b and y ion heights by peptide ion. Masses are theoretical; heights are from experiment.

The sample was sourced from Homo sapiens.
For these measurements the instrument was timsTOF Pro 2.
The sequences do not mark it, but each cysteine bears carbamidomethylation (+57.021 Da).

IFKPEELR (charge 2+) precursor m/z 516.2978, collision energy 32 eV
261.160	8	b2
288.203	20	y2
417.246	29	y3
546.288	17	y4
643.341	100	y5
771.436	41	y6
918.504	15	y7

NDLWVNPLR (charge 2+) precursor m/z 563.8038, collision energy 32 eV
230.077	57	b2
343.161	28	b3
499.299	100	y4
529.241	57	b4
598.367	54	y5
784.446	27	y6
897.531	19	y7

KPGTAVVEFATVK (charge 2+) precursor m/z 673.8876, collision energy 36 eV
226.155	39	b2
418.266	42	y4
554.330	26	b6
565.334	60	y5
653.398	14	b7
694.377	77	y6
782.441	42	b8
793.445	100	y7
892.514	63	y8
929.509	9	b9
963.551	31	y9
1000.546	37	b10
1064.599	34	y10
1101.594	30	b11
1121.620	31	y11
1200.662	24	b12
1218.673	34	y12

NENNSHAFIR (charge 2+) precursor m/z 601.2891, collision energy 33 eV
288.203	70	y2
358.136	49	b3
435.271	48	y3
506.309	84	y4
559.211	56	b5
643.367	48	y5
730.399	100	y6
844.442	60	y7
914.375	45	b8
958.485	66	y8
1087.528	32	y9

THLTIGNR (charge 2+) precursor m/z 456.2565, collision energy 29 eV
239.114	25	b2
346.183	39	y3
352.198	36	b3
453.246	31	b4
459.267	55	y4
560.315	50	y5
673.399	100	y6
810.458	23	y7

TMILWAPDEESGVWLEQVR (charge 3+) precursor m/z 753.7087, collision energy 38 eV
346.180	88	b3
531.289	64	y4
644.373	79	y5
645.343	100	b5
813.433	50	b7
830.452	66	y6
986.542	47	y8
1073.574	23	y9
1202.616	26	y10

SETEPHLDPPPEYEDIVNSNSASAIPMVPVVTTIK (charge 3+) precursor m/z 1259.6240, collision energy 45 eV
757.482	64	y7
868.868	78	b15++
909.395	100	b8
1075.482	27	b19++
1084.643	23	y10
1197.728	87	y11
1211.538	75	b22++
1290.572	63	b24++
1347.114	63	b25++
1355.797	28	y13
1510.695	12	b28++

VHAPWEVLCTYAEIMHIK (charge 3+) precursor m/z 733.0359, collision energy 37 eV
237.135	48	b2
260.197	66	y2
308.172	24	b3
360.677	44	b6++
397.256	47	y3
421.234	29	y7++
466.753	15	b8++
528.296	41	y4
553.289	33	y9++
591.304	36	b5
633.305	21	y10++
641.380	17	y5
720.346	100	b6
739.381	18	y12++
770.423	48	y6
819.415	85	b7
835.406	26	b14++
841.460	56	y7
896.942	35	y14++
932.499	32	b8
969.456	16	b16++
980.987	31	y16++
1004.523	28	y8
1092.530	12	b9
1105.571	60	y9
1193.577	19	b10
1265.602	23	y10
1356.641	23	b11
1378.686	25	y11